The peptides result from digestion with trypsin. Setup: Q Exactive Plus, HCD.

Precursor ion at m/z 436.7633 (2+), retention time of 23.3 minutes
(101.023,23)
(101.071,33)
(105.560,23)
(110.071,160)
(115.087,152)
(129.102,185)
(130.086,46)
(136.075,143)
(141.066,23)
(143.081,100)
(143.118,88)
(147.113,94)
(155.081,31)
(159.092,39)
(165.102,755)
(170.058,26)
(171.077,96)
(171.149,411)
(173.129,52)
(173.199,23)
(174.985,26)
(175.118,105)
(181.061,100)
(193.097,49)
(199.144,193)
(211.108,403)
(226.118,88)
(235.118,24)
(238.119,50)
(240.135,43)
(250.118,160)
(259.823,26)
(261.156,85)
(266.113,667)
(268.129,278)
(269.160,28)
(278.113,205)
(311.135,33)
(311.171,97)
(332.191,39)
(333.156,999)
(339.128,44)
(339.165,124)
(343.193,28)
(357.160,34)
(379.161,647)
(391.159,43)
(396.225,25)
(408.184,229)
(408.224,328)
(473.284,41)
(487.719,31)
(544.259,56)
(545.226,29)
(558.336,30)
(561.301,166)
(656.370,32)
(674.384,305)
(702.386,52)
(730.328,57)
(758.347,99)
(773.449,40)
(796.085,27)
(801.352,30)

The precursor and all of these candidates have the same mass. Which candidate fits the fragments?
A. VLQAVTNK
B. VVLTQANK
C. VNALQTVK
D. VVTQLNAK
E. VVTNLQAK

B: VVLTQANK. Matching the b and y ions to the spectrum gives 3 for A, 7 for B, 2 for C, 5 for D and 4 for E.

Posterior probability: 0.99
Labelled peaks:
147.113	y1
261.156	y2
332.191	y3
561.301	y5
674.384	y6
773.449	y7
199.144	b2
129.102	y1-H2O
130.086	y1-NH3
656.370	y6-H2O
171.149	a2
101.071	imm. Q